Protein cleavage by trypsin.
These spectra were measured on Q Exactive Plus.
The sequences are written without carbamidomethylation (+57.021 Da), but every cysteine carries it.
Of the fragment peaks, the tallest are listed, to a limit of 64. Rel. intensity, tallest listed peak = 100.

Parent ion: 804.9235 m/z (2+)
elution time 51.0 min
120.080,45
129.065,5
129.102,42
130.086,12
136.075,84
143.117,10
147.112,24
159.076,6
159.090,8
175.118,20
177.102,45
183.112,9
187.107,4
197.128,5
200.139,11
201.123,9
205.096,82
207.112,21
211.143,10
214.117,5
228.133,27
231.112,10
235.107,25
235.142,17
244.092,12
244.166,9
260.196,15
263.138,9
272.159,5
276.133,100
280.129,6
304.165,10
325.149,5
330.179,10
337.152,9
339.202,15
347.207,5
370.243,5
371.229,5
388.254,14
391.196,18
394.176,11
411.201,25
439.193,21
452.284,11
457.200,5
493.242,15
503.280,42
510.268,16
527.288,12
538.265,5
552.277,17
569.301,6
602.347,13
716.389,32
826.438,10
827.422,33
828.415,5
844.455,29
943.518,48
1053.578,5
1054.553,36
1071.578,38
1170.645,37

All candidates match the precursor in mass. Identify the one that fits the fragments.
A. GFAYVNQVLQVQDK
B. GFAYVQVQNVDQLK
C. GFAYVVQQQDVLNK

Final answer: B, GFAYVQVQNVDQLK. Ion types: b and y; matched: 7 for A, 14 for B and 9 for C.

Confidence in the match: very high, 99%
Fragment annotation: 276.133 = b3; 136.075 = immonium Y; 205.096 = b2; 943.518 = y8; 120.080 = immonium F; 177.102 = a2; 129.102 = y1-H2O; 503.280 = y4; 1071.578 = y9; 1170.645 = y10; 1054.553 = y9-NH3; 827.422 = y7-NH3; 716.389 = y6; 844.455 = y7; 228.133 = internal VQ; 235.107 = internal AY; 411.201 = a4; 147.112 = y1; 207.112 = internal AY-CO; 439.193 = b4; 391.196 = internal YVQ; 235.142 = internal YV-CO; 510.268 = a5; 260.196 = y2; 388.254 = y3; 602.347 = y5; 130.086 = y1-NH3; 244.092 = internal DQ; 527.288 = y9-H2O^2; 200.139 = internal VQ-CO; 826.438 = y7-H2O; 263.138 = internal YV; 538.265 = b5; 370.243 = y3-H2O; 371.229 = y3-NH3; 214.117 = internal NV; 457.200 = internal QNVD